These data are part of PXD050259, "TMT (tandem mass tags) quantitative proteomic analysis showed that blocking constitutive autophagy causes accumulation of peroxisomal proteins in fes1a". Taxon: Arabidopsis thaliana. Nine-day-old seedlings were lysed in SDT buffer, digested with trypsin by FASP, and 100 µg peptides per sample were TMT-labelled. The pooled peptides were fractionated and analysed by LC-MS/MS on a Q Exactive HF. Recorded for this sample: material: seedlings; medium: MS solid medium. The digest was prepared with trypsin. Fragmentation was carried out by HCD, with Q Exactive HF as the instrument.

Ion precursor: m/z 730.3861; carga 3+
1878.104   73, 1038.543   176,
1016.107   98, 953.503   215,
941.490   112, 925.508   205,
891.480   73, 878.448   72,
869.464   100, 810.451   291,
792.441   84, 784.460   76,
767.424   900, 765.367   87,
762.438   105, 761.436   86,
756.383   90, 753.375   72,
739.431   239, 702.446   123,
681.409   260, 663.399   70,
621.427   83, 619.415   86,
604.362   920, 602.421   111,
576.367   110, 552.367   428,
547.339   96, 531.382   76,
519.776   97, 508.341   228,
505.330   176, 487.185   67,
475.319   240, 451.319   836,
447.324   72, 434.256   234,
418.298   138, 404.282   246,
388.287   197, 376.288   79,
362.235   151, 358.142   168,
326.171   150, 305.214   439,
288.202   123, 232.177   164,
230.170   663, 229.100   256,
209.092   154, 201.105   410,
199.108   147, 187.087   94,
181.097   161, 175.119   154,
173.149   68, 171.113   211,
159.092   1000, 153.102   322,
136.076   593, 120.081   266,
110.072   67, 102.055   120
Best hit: [+304.2071]-GLEYWPTPMEETK[+304.2071], confident
Molecular formula: C88[13C]14H155N17[15N]4O29S
Error: -0.3 ppm
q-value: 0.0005
Residues the ladder does not order: P6-T7
Peak labels: 102.055 Imm-E; 136.076 Imm-Y; 159.092 Imm-W; 171.113 int. PT-CO; 181.097 int. PT-H2O; 199.108 int. PT; 201.105 int. PM-CO; 229.100 int. PM; 305.214 tag ion; 358.142 int. PME; 362.235 b1; 447.324 a2; 451.319 y1; 475.319 b2; 487.185 int. PMEE; 519.776 y6²⁺; 552.367 y2; 576.367 a3; 604.362 b3; 663.399 y3-H2O; 681.409 y3; 739.431 a4; 767.424 b4; 792.441 y4-H2O; 810.451 y4; 925.508 a5; 941.490 y5; 953.503 b5; 1038.543 y6